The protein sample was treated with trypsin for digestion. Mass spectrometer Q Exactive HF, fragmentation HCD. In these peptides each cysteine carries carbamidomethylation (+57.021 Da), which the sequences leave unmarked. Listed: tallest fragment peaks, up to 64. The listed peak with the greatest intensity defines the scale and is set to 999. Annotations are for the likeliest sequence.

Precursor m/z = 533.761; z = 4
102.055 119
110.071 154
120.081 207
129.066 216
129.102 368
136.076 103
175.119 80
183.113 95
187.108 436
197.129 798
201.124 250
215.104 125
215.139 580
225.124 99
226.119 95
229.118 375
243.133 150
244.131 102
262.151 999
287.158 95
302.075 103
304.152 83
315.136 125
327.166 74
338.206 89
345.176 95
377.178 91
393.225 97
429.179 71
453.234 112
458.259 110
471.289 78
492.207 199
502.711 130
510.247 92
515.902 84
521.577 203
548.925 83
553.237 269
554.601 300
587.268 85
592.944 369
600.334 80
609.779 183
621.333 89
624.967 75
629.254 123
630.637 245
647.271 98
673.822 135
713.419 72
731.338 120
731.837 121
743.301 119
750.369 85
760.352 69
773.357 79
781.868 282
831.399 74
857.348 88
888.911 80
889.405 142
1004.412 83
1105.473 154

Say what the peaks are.
y1 +R (175.119) | y2 +S (262.151) | y3 +D (377.178) | y4 +D (492.207) | y5^2 +H (315.136) | y6 +N (743.301) | y7 +N (857.348) | y7^2 (429.179) | y8 +F (1004.412) | y8^2 (502.711) | y9 +T (1105.473) | y9^2 (553.237) | y10^2 +I (609.779) | y11^2 +K (673.822) | y12^2 +D (731.338) | y13^2 +T (781.868) | y13^3 (521.577) | y14^2 +V (831.399) | y14^3 (554.601) | y15^2 +D (888.911) | y15^3 (592.944) | y16^3 +L (630.637) | b2 +EI (243.133) | y13-17^2 (773.357) | b2-18 (225.124) | b3-18 (338.206) | b4-18 (453.234) | a1 (102.055) | a2 (215.139) | internal VT-18 (183.113) | internal DV-28 (187.108) | internal VT (201.124) | internal DV (215.104) | internal LD (229.118) | internal DK (244.131) | internal TDK-18 (327.166) | internal TDK (345.176) | internal TDKI (458.259) | imm(H) (110.071) | imm(F) (120.081) | y12^2+i (731.837) | y15^2+i (889.405)

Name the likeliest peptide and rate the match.
EILDVTDKITFNNHDDSR (0.99)
Further peaks fit a co-eluting peptide: KEEEMIELEGPLGK, 3+, precursor 534.61. Ions: y5 (471.289) | y6 (600.334) | b5 (647.271) | y7 (713.419) | b6 (760.352)